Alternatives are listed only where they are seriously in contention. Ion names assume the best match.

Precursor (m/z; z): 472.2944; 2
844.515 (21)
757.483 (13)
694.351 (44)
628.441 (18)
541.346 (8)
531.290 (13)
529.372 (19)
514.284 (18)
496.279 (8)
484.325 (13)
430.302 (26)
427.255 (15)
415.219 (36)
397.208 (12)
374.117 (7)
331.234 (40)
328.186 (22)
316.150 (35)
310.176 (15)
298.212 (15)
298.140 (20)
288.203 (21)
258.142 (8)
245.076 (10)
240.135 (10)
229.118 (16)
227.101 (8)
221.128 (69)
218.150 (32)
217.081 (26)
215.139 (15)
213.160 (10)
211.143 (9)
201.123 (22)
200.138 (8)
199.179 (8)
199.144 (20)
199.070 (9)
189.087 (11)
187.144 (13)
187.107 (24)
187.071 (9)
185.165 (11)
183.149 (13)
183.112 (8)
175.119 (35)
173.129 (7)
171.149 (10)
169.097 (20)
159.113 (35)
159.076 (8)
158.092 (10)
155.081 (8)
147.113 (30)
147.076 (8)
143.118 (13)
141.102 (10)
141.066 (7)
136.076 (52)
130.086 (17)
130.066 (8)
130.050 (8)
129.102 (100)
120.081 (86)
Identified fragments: 147.113: y1, 218.150: y2, 331.234: y3, 430.302: y4, 529.372: y5, 628.441: y6, 757.483: y7, 844.515: y8, 187.107: b2, 316.150: b3, 415.219: b4, 514.284: b5, 129.102: y1-H2O, 130.086: y1-NH3, 200.138: y2-H2O, 201.123: y2-NH3, 169.097: b2-H2O, 298.140: b3-H2O, 397.208: b4-H2O, 496.279: b5-H2O, 159.113: a2, 298.212: internal VVV, 310.176: internal EVV-H2O, 328.186: internal EVV, 427.255: internal EVVV
Assignment: VSEVVVIAK
Confidence: 99%
Monoisotopic mass: 942.5750 Da | Precursor error: -0.8 ppm | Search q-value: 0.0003 | Neutral mass: 942.574 Da

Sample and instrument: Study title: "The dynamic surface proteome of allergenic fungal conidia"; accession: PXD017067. Sample conditions: organism: Alternaria alternata; material: resting conidia. Cleavage enzyme: trypsin. Measurements were performed with Q Exactive as the instrument.